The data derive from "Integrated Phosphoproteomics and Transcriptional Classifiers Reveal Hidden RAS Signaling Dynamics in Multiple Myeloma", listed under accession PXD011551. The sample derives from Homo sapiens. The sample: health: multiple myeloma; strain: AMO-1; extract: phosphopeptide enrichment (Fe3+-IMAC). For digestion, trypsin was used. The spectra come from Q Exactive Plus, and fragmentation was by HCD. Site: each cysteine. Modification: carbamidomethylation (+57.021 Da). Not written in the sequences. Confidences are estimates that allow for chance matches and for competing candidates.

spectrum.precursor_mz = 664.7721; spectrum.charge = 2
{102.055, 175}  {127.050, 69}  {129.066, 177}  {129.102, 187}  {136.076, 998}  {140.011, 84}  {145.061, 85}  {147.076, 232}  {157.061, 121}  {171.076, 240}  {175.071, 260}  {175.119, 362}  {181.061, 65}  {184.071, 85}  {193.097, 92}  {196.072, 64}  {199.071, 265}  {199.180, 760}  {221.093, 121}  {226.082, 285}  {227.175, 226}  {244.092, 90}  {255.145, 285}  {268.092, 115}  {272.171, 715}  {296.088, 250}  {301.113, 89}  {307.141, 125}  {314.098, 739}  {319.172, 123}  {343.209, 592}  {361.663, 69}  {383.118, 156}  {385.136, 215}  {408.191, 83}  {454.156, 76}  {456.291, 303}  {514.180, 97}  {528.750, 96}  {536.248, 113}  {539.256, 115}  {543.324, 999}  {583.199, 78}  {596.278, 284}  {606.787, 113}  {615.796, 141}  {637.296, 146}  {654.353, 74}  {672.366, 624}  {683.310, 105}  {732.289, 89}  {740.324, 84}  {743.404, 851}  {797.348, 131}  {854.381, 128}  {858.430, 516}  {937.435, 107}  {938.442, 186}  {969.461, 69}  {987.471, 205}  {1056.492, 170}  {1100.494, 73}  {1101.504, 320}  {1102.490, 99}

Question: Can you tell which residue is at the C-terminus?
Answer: R, arginine.

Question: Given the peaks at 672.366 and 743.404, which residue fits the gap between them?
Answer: The gap comes to 71.038. The residue that fits is alanine (A), residue mass 71.037.

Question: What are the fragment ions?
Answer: 175.119 y1 +R, 272.171 y2 +P, 343.209 y3 +A, 456.291 y4 +L, 543.324 y5 +S, 672.366 y6 +E, 743.404 y7 +A, 858.430 y8 +D, 987.471 y9 +E, 175.071 b2 +SS, 255.145 y2-NH3, 654.353 y6-H2O, 969.461 y9-H2O, 1056.492 y10-H3PO4, 528.750 y10-H3PO4(2+), 157.061 b2-H2O, 244.092 b3-H3PO4, 147.076 a2, 102.055 imm(E)

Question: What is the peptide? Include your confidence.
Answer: SSS(ph)EDAESLAPR
Chance of being right: 0.98
Looks chimeric with: IIYGGSVTGATCK, 2+, precursor 663.84. Ions: 227.175 b2, 307.141 y2, 408.191 y3, 536.248 y5, 637.296 y6, 937.435 y10